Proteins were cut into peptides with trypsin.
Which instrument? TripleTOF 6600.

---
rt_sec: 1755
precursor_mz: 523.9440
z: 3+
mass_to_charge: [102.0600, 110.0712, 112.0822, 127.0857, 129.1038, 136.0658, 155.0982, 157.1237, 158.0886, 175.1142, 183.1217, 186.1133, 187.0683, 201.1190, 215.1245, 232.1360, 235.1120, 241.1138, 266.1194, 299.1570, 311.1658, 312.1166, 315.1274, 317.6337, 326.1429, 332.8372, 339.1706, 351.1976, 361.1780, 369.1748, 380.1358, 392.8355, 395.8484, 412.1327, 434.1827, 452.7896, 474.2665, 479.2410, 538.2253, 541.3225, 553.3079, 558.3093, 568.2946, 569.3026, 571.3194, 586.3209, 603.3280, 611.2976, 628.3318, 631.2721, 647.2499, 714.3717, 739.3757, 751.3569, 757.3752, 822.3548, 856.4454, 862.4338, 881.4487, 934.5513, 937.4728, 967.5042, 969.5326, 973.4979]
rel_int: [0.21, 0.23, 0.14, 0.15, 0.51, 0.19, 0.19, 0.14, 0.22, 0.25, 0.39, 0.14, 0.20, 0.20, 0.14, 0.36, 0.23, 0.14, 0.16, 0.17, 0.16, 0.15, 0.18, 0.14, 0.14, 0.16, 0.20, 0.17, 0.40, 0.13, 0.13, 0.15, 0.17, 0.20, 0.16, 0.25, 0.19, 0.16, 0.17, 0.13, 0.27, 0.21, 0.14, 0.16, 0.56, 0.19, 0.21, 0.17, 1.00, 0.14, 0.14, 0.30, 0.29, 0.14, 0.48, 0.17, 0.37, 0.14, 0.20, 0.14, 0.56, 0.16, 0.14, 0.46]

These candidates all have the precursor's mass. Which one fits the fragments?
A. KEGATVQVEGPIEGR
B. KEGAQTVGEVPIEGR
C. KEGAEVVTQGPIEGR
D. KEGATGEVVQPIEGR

A (KEGATVQVEGPIEGR). Number of matched b and y ions: 10 for A, 8 for B, 6 for C and 6 for D.

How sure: 0.99
Assignments: 628.3318 (y6), 571.3194 (y5), 757.3752 (y7), 361.1780 (y3), 856.4454 (y8), 232.1360 (y2), 714.3717 (b7), 739.3757 (y7-H2O), 553.3079 (y5-H2O), 175.1142 (y1), 158.0886 (b3++), 474.2665 (y4), 586.3209 (b6), 611.2976 (y6-NH3), 569.3026 (b6-NH3), 241.1138 (b2-NH3), 568.2946 (b6-H2O), 369.1748 (b4-NH3)